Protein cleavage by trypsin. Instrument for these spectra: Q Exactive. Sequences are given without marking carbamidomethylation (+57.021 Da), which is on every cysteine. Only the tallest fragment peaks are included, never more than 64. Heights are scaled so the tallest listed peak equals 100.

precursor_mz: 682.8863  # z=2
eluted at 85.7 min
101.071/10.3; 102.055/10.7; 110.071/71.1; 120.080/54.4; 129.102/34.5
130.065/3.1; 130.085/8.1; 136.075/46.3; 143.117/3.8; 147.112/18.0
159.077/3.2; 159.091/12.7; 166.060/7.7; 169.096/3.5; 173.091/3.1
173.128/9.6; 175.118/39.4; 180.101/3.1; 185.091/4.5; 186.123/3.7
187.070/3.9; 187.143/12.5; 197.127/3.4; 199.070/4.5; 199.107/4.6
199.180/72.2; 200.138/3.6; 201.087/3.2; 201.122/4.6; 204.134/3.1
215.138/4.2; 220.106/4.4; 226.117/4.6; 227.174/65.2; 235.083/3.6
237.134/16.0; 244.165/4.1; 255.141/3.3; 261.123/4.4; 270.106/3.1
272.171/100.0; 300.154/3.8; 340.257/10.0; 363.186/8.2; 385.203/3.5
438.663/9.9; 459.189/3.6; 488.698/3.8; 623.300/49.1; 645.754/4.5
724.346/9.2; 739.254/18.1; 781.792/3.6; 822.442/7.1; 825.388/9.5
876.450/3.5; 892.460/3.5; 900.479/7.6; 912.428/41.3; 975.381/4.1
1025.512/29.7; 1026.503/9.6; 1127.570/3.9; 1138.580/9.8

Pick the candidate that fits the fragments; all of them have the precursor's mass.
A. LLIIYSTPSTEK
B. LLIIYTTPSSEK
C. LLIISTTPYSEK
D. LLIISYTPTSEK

C. How many b and y ions does each candidate match? 6 for A, 7 for B, 10 for C and 8 for D.

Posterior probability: 0.99
Peak labels:
  147.112 y1
  363.186 y3
  623.300 y5
  724.346 y6
  825.388 y7
  912.428 y8
  1025.512 y9
  1138.580 y10
  227.174 b2
  340.257 b3
  129.102 y1-H2O
  130.085 y1-NH3
  199.180 a2
  173.128 internal-IS-CO
  199.107 internal-TP
  201.122 internal-IS
  261.123 internal-PY
  300.154 internal-TTP
  102.055 immonium E
  136.075 immonium Y